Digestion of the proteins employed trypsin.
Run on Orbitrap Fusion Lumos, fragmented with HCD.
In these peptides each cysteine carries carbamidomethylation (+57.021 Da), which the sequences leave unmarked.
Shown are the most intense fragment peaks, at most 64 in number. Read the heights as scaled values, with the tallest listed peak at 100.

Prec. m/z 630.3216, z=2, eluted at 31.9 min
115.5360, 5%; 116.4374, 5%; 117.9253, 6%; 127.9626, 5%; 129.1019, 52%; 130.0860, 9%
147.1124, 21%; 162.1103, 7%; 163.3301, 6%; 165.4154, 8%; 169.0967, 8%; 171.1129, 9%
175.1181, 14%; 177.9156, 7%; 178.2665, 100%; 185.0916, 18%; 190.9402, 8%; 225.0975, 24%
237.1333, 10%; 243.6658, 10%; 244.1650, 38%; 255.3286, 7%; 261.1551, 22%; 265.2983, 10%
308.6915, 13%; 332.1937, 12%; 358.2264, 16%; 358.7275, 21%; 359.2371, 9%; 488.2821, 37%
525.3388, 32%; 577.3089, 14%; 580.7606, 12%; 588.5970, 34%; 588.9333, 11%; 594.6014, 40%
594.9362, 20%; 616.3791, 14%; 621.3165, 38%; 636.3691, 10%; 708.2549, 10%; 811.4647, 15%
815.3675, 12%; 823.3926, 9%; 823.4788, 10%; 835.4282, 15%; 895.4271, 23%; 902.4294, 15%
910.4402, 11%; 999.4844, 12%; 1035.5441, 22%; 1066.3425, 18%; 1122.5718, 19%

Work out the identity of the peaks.
y1 +K (147.11), y2 +N (261.16), y3 +A (332.19), y7 (835.43), y9 +TV (1035.54), y10 +S (1122.57), b2 +HS (225.10), b7 (815.37), b9 +LA (999.48), y1-H2O (129.10), y1-NH3 (130.09), b8-H2O (910.44), precursor-H2O^2 (621.32)

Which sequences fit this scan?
{"HSTVFENLANK": "99%"}

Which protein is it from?
Serotransferrin (TF, A0A8I5MY54, Papio anubis), residues 391 to 401.